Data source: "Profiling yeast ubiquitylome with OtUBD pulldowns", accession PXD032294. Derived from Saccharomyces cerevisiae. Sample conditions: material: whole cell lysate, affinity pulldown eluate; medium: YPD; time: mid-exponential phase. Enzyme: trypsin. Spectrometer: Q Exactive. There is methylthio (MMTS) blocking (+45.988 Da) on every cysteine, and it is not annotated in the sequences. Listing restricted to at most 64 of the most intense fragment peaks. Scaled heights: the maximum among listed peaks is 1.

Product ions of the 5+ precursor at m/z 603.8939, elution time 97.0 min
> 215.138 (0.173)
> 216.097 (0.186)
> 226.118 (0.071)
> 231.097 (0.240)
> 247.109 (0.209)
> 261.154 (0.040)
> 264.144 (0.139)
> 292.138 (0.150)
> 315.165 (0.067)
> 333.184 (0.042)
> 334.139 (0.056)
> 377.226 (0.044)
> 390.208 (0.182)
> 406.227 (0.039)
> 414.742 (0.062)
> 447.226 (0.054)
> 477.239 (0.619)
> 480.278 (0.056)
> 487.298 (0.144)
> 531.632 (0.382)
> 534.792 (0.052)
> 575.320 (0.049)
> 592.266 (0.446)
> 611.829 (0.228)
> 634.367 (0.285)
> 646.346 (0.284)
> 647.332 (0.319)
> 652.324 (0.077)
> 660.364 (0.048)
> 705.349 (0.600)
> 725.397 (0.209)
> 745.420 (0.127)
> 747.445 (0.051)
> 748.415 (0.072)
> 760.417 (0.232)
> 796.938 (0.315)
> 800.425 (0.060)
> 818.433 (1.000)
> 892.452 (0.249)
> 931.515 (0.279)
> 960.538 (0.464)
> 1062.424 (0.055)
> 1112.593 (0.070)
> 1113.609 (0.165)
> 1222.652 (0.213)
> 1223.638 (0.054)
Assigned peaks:
| m/z | ion |
|---|---|
| 333.184 | y3 +ASR |
| 390.208 | y4 +G |
| 477.239 | y5 +S |
| 592.266 | y6 +D |
| 705.349 | y7 +L |
| 818.433 | y8 +L |
| 931.515 | y9 +L |
| 534.792 | y10++ +H |
| 1222.652 | y12 +PG |
| 611.829 | y12++ |
| 215.138 | b2 +LT |
| 800.425 | y8-H2O |
| 216.097 | internal TN |
| 231.097 | internal TE |
| 292.138 | internal PGH |
| 315.165 | internal TVN |
Likeliest peptide: LTESTVNHTNHSDDELPGHLLLDSGASR - 90%
Calculated mass: 3014.4330 Da
Precursor error: +0.0 ppm
Bonds covered: 10 of 27
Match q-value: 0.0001
Measured neutral mass: 3014.433 Da